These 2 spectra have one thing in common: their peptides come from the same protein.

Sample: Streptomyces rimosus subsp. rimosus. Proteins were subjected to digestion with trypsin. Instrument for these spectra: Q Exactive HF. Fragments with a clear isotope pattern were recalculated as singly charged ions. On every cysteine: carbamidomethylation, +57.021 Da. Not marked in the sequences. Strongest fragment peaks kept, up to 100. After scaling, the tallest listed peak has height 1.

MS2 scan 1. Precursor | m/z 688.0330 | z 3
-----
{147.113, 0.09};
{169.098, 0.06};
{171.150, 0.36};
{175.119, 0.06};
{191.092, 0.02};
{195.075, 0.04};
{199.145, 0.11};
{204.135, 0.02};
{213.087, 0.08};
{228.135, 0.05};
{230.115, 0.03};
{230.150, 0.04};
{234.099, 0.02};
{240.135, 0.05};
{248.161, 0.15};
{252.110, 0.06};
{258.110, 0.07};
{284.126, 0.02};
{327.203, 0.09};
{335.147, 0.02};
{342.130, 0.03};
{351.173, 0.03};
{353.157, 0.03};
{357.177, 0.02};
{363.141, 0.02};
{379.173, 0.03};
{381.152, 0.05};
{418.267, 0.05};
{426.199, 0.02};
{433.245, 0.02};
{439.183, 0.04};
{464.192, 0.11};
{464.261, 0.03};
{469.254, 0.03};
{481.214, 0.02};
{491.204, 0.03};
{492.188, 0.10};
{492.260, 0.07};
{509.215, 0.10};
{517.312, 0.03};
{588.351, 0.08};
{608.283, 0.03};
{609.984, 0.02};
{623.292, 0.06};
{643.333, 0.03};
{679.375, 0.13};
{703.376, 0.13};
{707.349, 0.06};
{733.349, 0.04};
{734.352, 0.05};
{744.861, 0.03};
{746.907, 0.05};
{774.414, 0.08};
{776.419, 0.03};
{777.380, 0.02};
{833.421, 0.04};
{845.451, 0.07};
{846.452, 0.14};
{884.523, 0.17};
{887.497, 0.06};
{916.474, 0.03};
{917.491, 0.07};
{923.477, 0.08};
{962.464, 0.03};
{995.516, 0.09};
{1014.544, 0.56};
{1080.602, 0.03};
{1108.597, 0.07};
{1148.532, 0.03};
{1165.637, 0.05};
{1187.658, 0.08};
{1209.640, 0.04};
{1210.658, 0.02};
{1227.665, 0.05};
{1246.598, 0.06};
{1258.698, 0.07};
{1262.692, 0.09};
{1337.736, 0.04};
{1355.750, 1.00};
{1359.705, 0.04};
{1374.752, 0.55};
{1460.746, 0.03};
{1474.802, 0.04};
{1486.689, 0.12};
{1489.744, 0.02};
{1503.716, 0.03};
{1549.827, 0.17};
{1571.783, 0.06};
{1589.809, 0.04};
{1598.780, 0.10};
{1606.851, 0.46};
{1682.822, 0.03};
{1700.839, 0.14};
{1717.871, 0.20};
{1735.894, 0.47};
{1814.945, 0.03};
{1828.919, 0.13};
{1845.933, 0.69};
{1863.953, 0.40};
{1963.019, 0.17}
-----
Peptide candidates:
1. VVQEGGHPASGRPQLMGITK | very high
Identified fragments:
147.113	y1
169.098	PA internal
171.150	a2
199.145	b2
228.135	VQ internal
230.115	QE-CO internal
230.150	y2-H2O
248.161	y2
252.110	GGH internal
258.110	QE internal
327.203	b3
357.177	VQE internal
381.152	EGGH internal
418.267	y4
469.254	PASGR internal
707.349	b7
746.907	y14^2+
887.497	y8
923.477	y18-H2O^2+
962.464	b10
1187.658	y11
1258.698	y12
1337.736	y13-H2O
1355.750	y13
1474.802	y14-H2O
1549.827	y15
1606.851	y16
1717.871	y17-H2O
1735.894	y17
1814.945	b18
1845.933	y18-H2O
1863.953	y18
1963.019	y19

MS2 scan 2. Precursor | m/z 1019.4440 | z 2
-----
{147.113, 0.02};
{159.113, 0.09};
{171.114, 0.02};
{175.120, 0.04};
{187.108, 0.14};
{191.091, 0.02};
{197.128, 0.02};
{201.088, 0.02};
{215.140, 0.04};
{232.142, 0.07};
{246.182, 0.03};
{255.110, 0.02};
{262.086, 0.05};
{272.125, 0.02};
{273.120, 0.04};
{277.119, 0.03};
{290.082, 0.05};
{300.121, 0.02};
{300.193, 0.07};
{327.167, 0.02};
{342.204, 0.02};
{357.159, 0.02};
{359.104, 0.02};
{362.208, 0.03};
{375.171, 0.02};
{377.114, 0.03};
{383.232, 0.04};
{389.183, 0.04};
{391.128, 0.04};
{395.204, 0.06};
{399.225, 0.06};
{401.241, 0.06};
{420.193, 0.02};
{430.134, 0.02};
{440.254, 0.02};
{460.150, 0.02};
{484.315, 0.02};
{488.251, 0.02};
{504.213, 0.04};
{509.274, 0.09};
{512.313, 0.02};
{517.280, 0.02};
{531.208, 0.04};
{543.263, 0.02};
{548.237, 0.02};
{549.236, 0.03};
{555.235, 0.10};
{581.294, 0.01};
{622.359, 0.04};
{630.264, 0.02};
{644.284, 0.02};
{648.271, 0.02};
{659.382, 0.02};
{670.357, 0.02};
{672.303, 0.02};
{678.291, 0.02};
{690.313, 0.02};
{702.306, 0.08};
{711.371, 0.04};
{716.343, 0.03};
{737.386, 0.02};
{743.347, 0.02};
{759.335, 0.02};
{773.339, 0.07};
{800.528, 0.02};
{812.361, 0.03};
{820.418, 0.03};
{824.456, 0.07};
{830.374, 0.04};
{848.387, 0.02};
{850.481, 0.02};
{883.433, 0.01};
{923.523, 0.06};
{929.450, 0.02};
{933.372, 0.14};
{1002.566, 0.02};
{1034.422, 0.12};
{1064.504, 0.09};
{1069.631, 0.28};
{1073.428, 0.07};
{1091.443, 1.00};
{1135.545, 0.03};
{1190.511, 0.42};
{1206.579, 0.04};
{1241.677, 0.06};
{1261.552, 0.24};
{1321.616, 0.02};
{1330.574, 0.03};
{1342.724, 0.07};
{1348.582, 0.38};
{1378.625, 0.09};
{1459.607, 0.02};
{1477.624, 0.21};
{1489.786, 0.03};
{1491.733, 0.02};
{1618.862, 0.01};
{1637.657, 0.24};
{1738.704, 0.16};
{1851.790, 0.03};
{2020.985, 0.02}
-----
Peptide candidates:
1. SVLTCESAVGTCAFCYGR | very high
Identified fragments:
159.113	a2
171.114	AV internal
175.120	y1
187.108	b2
197.128	LT-H2O internal
215.140	LT internal
232.142	y2
262.086	TC internal
290.082	CE internal
300.193	b3
357.159	LTC-H2O internal
359.104	CES-H2O internal
375.171	LTC internal
377.114	CES internal
383.232	b4-H2O
391.128	TCE internal
395.204	y3
401.241	b4
504.213	LTCE internal
543.263	b5-H2O
555.235	y4
672.303	b6-H2O
690.313	b6
702.306	y5
759.335	b7-H2O
773.339	y6
830.374	b8-H2O
848.387	b8
929.450	b9-H2O
933.372	y7
1034.422	y8
1073.428	y9-H2O
1091.443	y9
1190.511	y10
1261.552	y11
1330.574	y12-H2O
1348.582	y12
1459.607	y13-H2O
1477.624	y13
1637.657	y14
1738.704	y15
1851.790	y16

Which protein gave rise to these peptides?
DNA-directed RNA polymerase subunit beta' (rpoC, A0ABY3Z3N9).

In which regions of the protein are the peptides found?
SVLTCESAVGTCAFCYGR (958-975), VVQEGGHPASGRPQLMGITK (1176-1195).

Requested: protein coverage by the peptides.
The sequence coverage is 38 of 1299 residues, equal to 3%.